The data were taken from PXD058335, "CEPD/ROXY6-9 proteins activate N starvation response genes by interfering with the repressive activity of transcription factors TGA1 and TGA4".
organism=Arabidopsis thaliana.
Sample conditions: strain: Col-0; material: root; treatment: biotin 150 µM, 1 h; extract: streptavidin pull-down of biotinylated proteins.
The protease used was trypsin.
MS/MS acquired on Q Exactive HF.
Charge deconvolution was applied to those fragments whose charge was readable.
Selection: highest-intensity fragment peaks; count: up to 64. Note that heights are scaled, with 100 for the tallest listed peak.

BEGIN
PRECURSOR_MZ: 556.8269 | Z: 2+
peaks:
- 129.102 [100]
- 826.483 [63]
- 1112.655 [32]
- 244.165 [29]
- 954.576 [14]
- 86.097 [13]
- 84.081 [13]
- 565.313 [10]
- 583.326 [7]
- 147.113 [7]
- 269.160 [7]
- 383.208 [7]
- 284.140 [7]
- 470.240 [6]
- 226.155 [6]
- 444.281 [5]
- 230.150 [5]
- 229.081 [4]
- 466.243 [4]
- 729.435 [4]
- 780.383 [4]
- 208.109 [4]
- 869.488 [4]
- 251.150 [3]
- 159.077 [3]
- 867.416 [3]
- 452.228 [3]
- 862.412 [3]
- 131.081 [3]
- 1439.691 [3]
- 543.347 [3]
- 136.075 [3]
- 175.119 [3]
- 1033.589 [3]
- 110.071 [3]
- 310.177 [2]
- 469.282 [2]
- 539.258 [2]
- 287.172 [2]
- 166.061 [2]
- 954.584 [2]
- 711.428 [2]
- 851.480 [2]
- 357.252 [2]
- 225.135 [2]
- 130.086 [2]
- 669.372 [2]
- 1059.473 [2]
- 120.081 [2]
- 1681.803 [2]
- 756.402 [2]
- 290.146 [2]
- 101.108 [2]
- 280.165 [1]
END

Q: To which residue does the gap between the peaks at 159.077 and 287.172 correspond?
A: With a residue mass of 128.095, lysine (K) matches the gap of 128.095.

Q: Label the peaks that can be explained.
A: Imm-K-17 84.081; Imm-L/I 86.097; Imm-K 101.108; y1-18 129.102; y1-17 130.086; a2 131.081; y1 147.113; b2 159.077; y2-18 226.155; internal TK 230.150; y2 244.165; b3-18 269.160; internal PW 284.140; b3 287.172; y3 357.252; internal PWV 383.208; y4 444.281; y8-17(2+) 469.282; internal PWVS 470.240; y5 543.347; internal PWVSL 583.326; b6 669.372; y6-18 711.428; y6 729.435; b7 756.402; y7 826.483; b8-18 851.480; b8 869.488; y8 954.576

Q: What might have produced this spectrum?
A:
#1 GTKPWVSLPK [high, 99%]

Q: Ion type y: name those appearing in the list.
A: y1, y2, y3, y4, y5, y6, y7 and y8.

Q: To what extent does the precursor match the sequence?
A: Compared with the calculated m/z (556.8268), the error amounts to +0.2 ppm.